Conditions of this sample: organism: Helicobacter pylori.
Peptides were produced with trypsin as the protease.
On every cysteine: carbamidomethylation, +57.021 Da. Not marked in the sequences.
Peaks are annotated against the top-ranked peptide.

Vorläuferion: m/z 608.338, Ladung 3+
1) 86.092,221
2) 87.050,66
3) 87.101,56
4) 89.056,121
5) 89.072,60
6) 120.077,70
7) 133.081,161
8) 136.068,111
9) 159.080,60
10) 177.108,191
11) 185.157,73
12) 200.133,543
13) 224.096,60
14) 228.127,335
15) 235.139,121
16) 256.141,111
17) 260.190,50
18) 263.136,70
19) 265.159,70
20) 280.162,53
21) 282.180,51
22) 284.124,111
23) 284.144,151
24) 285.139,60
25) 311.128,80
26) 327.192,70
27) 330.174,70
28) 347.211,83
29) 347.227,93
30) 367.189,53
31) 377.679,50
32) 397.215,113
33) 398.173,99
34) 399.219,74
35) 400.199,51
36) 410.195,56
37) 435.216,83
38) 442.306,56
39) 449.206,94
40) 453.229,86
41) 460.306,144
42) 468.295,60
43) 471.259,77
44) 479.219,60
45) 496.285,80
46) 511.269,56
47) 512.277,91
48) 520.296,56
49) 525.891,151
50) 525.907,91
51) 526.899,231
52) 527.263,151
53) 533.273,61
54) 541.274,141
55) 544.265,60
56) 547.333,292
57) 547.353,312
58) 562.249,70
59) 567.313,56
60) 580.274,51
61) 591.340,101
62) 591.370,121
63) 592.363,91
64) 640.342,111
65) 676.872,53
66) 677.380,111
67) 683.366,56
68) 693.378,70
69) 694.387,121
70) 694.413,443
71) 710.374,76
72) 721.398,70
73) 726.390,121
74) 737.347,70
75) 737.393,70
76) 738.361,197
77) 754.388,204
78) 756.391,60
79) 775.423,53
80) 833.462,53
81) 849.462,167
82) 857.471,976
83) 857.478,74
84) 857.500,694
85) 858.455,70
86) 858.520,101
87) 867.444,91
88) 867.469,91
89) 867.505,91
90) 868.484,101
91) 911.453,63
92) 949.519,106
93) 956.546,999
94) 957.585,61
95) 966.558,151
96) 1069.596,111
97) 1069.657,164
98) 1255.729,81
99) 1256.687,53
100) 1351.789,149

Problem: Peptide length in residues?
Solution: It has 16 residues.

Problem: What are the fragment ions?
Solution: 200.13 a2; 228.13 b2; 260.19 y2; 327.19 b3; 347.23 y3; 367.19 b4-NH3; 398.17 YFS internal; 442.31 y4-H2O; 453.23 b5-H2O; 460.31 y4; 471.26 b5; 496.29 PWIV internal; 547.35 y5; 676.87 y11 2+; 677.38 y6-NH3; 694.41 y6; 726.39 a7; 737.35 b7-NH3; 754.39 b7; 849.46 b8-H2O; 857.48 y7; 867.47 b8; 868.48 b8 13C; 949.52 b9-NH3; 956.55 y8; 966.56 b9; 1069.66 y9; 1255.73 y10

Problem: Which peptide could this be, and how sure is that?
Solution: NIVGSPWIVYFSLSLK (very strong, 99%)

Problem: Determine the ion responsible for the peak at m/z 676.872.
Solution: m/z 676.872 is labelled y11 2+, which refers to the last 11 residues (PWIVYFSLSLK), charge 2+.

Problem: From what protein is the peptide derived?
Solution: Signal peptidase I (lepB, A0ABD7CBR6, Helicobacter pylori), residues 235 to 250.